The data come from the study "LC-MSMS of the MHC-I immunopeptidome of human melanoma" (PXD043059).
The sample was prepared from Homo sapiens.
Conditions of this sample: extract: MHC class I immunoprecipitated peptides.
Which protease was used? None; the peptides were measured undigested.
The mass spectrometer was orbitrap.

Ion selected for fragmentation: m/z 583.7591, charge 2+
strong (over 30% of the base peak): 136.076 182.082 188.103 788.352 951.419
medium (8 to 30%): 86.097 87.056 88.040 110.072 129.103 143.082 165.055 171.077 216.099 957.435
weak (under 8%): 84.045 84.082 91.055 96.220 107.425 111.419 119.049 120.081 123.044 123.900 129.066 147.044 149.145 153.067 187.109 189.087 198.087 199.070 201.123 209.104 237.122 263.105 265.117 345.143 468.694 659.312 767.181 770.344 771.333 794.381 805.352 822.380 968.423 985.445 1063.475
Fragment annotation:
* 182.082 = y1 +Y
* 345.143 = y2 +Y
* 659.312 = y5 +RGT
* 788.352 = y6 +E
* 951.419 = y7 +Y
* 216.099 = b2 +NT
* 822.380 = b7
* 985.445 = b8 +Y
* 770.344 = y6-H2O
* 771.333 = y6-NH3
* 198.087 = b2-H2O
* 199.070 = b2-NH3
* 805.352 = b7-NH3
* 968.423 = b8-NH3
* 87.056 = a1
* 188.103 = a2
* 794.381 = a7
* 237.122 = int(TY-CO)
* 265.117 = int(TY)
* 84.045 = E-H2O immonium
* 136.076 = Y immonium
Best hit: NTYERGTYY (0.99)
Elemental formula: C52H71N13O18
Theoretical neutral mass: 1165.5040 Da
Bond coverage: 5 of 8
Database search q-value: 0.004
Protein: CCR4-NOT transcription complex subunit 2 (CNOT2, Q9NZN8)
Residues: 492-500
Protein's organism: Homo sapiens
Measured neutral mass: 1165.504 Da
Order not shown by the fragments: N1-T2, R5-T7